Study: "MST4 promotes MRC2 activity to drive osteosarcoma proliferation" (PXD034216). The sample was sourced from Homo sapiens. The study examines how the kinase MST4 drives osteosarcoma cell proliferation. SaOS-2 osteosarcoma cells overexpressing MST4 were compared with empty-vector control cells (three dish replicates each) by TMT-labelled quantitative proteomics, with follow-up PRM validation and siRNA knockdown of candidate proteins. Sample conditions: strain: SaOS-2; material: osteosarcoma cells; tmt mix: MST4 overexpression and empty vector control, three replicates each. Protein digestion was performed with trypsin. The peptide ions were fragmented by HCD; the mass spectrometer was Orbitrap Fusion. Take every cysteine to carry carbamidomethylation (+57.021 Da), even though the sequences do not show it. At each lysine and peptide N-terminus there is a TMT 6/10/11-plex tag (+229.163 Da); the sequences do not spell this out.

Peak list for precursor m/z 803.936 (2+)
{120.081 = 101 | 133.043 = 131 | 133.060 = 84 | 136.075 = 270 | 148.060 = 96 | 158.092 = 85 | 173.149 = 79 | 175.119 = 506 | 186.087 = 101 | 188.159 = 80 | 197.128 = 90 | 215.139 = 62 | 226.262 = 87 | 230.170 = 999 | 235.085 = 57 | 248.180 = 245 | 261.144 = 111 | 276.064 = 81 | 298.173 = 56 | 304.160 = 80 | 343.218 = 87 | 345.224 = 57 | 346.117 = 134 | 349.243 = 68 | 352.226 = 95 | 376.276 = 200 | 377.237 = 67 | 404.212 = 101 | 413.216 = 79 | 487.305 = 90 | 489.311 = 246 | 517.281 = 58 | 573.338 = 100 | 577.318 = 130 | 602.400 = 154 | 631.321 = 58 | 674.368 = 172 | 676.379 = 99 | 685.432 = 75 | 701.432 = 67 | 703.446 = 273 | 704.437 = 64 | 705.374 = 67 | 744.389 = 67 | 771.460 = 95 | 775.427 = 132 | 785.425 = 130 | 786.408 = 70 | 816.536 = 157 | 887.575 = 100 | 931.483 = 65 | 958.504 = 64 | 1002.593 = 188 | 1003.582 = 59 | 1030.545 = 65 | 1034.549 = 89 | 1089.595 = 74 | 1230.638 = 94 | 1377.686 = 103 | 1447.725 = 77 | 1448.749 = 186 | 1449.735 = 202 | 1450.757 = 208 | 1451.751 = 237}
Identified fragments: 175.119 is y1 +R, 345.224 is y3 +VA, 573.338 is y5 +VE, 931.483 is y8 +TQE, 1030.545 is y9 +V, 1230.638 is y11 +AE, 377.237 is b1 +F, 577.318 is b3 +AE, 676.379 is b4 +V, 1034.549 is b7 +TQE, 158.092 is y1-NH3, 349.243 is a1, 120.081 is imm(F), 230.170 is intact tag
Call: FAEVTQEVEVAR (prob. 0.99)
Modifications: only the fixed ones
Intensity explained: 30%
Bonds covered: 6 of 11
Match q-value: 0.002
Species: Homo sapiens
Precursor neutral mass: 1605.857 Da